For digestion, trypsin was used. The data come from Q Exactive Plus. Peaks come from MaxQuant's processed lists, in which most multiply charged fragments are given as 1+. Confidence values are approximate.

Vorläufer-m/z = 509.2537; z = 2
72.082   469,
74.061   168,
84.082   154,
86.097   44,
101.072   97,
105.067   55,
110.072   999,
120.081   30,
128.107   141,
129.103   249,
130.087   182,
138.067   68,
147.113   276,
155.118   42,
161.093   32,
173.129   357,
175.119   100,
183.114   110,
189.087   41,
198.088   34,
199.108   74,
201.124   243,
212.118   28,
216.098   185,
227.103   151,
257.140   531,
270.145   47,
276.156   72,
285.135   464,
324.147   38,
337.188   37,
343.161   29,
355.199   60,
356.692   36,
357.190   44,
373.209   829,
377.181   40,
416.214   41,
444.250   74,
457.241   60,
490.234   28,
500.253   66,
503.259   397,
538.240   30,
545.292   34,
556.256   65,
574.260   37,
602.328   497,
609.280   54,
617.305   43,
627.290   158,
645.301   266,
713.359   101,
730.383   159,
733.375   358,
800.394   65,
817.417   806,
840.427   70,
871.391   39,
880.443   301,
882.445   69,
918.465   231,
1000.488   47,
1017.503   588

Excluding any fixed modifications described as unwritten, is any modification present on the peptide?
The answer is no.

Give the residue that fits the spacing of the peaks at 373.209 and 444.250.
Gap: 71.041 | Match: alanine (A) | Residue mass: 71.037

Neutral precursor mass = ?
It comes to 1016.493 Da, via (m/z − 1.00728) × 2.

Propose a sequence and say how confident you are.
HFSTTAPEK (confidence 0.99)

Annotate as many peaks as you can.
147.113  y1
276.156  y2
373.209  y3
444.250  y4
545.292  y5
733.375  y7
880.443  y8
285.135  b2
574.260  b5
645.301  b6
871.391  b8
129.103  y1-H2O
130.087  y1-NH3
355.199  y3-H2O
556.256  b5-H2O
627.290  b6-H2O
257.140  a2
617.305  a6
500.253  p-H2O 2+
1017.503  p
161.093  int(ST-CO)
189.087  int(ST)
199.108  int(PE-CO)
227.103  int(PE)
270.145  int(TAP)
74.061  imm(T)
84.082  imm(K-NH3)
110.072  imm(H)
120.081  imm(F)

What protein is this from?
Glucose-6-phosphate isomerase (pgi, A0A0M9IGD9), residues 303 to 311.